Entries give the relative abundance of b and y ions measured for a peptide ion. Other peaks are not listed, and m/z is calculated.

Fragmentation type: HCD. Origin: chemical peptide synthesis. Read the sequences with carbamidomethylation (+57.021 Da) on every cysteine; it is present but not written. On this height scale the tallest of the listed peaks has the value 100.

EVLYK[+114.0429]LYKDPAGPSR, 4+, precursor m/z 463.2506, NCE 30
175.119 10 y1
180.106 26 y3(2+)
208.616 11 y4(2+)
229.118 11 b2
262.151 18 y2
292.661 13 y6(2+)
342.202 2 b3
359.204 35 y3
414.222 7 y8(2+)
416.225 100 y4
430.747 1 b6(2+)
449.246 2 y11(3+)
487.262 20 y5
495.754 8 y9(2+)
503.600 3 y12(3+)
505.266 1 b4
512.279 2 b7(2+)
541.295 1 y13(3+)
552.296 9 y10(2+)
584.315 36 y6
633.840 1 b9(2+)
673.365 8 y11(2+)
699.342 11 y7
746.396 2 b12(2+)
747.404 2 b5
754.896 4 y12(2+)
827.437 3 y8
990.500 1 y9

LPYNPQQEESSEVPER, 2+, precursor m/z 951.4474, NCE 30
175.119 16 y1
211.144 31 b2
304.162 1 y2
374.207 15 b3
401.214 88 y3
488.250 49 b4
500.283 28 y4
585.303 5 b5
629.325 5 y5
707.826 37 y12(2+)
713.362 6 b6
716.357 12 y6
764.847 8 y13(2+)
803.389 26 y7
841.420 3 b7
894.905 18 y15(2+)
932.432 27 y8
970.463 3 b8
1061.475 30 y9
1189.533 31 y10
1317.592 10 y11
1414.645 100 y12
1501.681 3 b13
1528.687 15 y13
1691.751 8 y14

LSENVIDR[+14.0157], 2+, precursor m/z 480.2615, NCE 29
189.135 26 y1
201.123 31 b2
304.162 26 y2
330.166 2 b3
380.203 2 y6(2+)
417.246 82 y3
423.719 2 y7(2+)
444.209 6 b4
516.314 30 y4
543.277 7 b5
630.357 67 y5
759.400 75 y6
846.432 100 y7

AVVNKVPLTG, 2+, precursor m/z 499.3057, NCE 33
171.113 96 b2
177.087 82 y2
270.181 13 b3
290.171 5 y3
306.197 2 b6(2+)
354.724 7 b7(2+)
384.224 6 b4
387.224 100 y4
411.266 3 b8(2+)
414.253 4 y8(2+)
486.292 17 y5
512.319 15 b5
611.388 64 b6
614.387 12 y6
708.440 7 b7
728.430 26 y7
821.524 16 b8
827.499 27 y8

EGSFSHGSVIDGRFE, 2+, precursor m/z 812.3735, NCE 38
148.060 4 y1
187.071 7 b2
274.103 11 b3
295.129 14 y2
451.230 4 y3
508.251 100 y4
558.775 13 y10(2+)
602.291 2 y11(2+)
623.278 17 y5
645.263 4 b6
702.284 3 b7
719.341 1 y13(2+)
736.362 16 y6
747.852 1 y14(2+)
789.316 4 b8
835.431 10 y7
888.385 2 b9
922.463 20 y8
979.484 77 y9
1116.543 20 y10
1203.575 11 y11